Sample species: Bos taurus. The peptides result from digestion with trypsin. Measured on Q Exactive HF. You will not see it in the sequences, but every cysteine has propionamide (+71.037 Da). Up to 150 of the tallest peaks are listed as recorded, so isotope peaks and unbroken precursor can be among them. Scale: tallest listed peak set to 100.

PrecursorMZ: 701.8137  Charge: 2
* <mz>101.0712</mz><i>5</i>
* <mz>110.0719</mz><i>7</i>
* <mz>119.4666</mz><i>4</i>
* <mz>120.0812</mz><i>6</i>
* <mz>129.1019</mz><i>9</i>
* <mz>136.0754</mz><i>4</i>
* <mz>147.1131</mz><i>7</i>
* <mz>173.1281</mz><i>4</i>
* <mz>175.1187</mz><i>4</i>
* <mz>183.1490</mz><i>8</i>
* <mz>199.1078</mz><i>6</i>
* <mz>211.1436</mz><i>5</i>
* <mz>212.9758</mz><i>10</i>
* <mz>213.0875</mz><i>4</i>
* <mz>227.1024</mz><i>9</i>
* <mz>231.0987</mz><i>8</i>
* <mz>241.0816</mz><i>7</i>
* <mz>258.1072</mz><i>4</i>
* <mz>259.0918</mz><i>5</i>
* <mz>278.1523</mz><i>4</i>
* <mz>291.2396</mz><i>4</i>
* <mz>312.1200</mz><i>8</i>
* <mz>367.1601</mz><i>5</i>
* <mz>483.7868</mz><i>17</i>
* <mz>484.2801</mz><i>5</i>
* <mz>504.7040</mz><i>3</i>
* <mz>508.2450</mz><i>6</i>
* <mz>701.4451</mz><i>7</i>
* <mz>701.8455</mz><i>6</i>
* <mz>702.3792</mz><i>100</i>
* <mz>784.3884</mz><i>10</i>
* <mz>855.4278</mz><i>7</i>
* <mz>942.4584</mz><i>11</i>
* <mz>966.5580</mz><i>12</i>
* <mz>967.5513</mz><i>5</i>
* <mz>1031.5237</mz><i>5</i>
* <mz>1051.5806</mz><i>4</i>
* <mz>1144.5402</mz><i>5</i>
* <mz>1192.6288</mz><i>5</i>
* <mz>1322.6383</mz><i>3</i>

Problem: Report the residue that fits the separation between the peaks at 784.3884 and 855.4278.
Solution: Observed difference: 71.0394. Matching residue: alanine (A). Residue mass: 71.0371.

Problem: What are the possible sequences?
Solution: {"EEAMSAYITEMK": "99%"}

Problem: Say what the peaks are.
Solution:
y(1) 147.1131
y(2) 278.1523
y(4) 508.2450
y(6) 784.3884
y(7) 855.4278
y(8) 942.4584
y(10) 1144.5402
b(2) 259.0918
y(1)-H2O 129.1019
b(2)-H2O 241.0816
b(3)-H2O 312.1200
a(2) 231.0987
imm. Y 136.0754

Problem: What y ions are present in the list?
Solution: y1, y2, y4, y6, y7, y8 and y10.